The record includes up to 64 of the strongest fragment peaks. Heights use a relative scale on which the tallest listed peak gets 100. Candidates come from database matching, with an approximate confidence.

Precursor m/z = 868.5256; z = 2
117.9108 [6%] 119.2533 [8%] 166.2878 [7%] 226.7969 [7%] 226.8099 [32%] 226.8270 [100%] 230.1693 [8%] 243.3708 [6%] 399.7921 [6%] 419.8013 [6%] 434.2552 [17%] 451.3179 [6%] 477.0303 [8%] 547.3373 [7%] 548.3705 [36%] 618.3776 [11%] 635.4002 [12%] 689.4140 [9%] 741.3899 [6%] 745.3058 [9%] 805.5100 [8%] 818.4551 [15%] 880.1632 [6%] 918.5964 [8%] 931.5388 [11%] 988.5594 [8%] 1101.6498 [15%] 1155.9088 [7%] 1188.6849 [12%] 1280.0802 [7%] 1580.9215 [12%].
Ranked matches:
1) (+304.21)-EIAAELGLSPK(+304.21) - 99%
PTMs: a TMTpro tag on the N-terminus and a TMTpro tag on K11
Calculated monoisotopic mass: 1735.0377 Da
Explained intensity: 42%
Backbone bonds with an ion: 10 of 10
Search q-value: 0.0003
Precursor neutral mass: 1735.037 Da
Stretches of unproven order: none
Peak assignments:
* 548.3705 = y2
* 434.2552 = b1
* 818.4551 = b5
* 1101.6498 = b8
* 1188.6849 = b9
* 635.4002 = y3
* 931.5388 = b6
* 618.3776 = b3
* 689.4140 = b4
* 988.5594 = b7
* 918.5964 = y6
* 805.5100 = y5
* 547.3373 = b2
* 451.3179 = y1

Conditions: Digestion was done with trypsin. Mass spectrometer: Orbitrap Fusion Lumos.